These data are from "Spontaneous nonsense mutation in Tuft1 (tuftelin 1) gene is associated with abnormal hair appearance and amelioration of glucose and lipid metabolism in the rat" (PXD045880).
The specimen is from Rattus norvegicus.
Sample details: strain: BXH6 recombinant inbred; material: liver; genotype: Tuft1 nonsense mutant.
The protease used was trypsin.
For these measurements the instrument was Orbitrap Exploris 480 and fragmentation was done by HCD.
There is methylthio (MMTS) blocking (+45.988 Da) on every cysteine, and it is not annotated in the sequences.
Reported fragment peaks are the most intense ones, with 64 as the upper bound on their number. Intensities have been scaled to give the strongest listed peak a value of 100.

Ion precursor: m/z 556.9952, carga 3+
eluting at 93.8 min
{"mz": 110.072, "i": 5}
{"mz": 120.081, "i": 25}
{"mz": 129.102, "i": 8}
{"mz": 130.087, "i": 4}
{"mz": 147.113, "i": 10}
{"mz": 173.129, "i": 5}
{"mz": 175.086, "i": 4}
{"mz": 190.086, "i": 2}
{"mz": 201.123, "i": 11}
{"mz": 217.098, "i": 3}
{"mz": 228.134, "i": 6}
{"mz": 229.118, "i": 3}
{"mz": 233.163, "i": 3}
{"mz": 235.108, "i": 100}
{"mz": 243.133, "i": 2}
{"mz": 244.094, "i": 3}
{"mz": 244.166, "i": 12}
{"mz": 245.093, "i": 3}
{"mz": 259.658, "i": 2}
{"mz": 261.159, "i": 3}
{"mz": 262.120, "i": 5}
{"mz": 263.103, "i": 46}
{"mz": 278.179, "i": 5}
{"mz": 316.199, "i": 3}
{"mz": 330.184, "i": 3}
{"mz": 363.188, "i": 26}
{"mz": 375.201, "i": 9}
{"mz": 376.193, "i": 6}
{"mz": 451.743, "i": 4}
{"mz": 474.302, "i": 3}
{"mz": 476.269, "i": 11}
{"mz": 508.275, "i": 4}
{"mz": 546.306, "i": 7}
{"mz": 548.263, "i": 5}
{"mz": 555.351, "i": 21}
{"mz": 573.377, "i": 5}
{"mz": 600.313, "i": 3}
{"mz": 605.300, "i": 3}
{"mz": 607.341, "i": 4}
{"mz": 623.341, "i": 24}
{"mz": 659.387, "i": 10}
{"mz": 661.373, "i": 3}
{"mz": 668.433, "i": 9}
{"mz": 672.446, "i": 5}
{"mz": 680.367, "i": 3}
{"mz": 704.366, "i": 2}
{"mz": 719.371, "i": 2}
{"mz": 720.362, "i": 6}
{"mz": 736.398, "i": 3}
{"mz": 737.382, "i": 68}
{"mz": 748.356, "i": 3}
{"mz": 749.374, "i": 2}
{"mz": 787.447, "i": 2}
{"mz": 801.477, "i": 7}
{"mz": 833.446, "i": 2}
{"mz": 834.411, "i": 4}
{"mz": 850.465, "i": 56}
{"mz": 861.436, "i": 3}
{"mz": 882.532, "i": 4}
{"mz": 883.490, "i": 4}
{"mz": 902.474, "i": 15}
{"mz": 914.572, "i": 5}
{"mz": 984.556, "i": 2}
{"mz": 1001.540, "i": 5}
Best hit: FREILQDVLPTLPK
Est. probability: 99%
Chemical formula: C78H129N19O21
Calculated monoisotopic mass: 1667.9610 Da
Precursor mass error: +1.6 ppm
Matched intensity: 22%
Bonds covered: 8 of 13
Protein match: SEC14-like lipid binding 4 (Sec14l4, D3ZUU8)
Location: 19-32
Stretches of unproven order: F1-I4, P10-L12
Assigned peaks: y1 147.113, y2 244.166, y5 555.351, y5++ 278.179, y6 668.433, y8 882.532, b4 546.306, b5 659.387, b6 787.447, b7 902.474, b7++ 451.743, b8 1001.540, y1-H2O 129.102, y1-NH3 130.087, F immonium 120.081
Probably co-isolated: DFINFISEK (2+, m/z 556.79): b2 263.103, y3 363.188, y4 476.269, y5 623.341, y6 737.382, y7 850.465